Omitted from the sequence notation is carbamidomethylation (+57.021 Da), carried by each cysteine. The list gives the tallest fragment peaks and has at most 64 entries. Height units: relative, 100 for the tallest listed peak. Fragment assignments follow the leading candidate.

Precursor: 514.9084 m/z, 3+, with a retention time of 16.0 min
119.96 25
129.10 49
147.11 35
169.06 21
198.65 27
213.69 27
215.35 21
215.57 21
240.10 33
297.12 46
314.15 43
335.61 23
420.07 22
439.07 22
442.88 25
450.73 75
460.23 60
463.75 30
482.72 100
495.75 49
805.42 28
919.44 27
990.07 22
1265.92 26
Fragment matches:
mz,ion
147.11,y1
919.44,y9
460.23,y9(2+)
495.75,y10(2+)
169.06,b2
297.12,b3
129.10,y1-H2O
314.15,int(GQQ)
Interpretation: [Gln->pyro-Glu]-QGQQQAGGDGKTEQK, 0.90
Modifications: cyclisation to pyroglutamate on the N-terminus; Formula: C61H99N21O26; Monoisotopic mass: 1541.7070 Da; Precursor error: -2.4 ppm; Share of listed intensity explained: 39%; Bonds covered: 5 of 14; Protein: Heterogeneous nuclear ribonucleoprotein U (Hnrnpu, Q8VEK3); Stretches of unproven order: Q1-G2, G7-Q14

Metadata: Sample organism: Mus musculus. Sample conditions: genotype: wild type; material: spleen; extract: integral membrane fraction (carbonate-extracted); time: adult. Proteolysis was carried out with trypsin.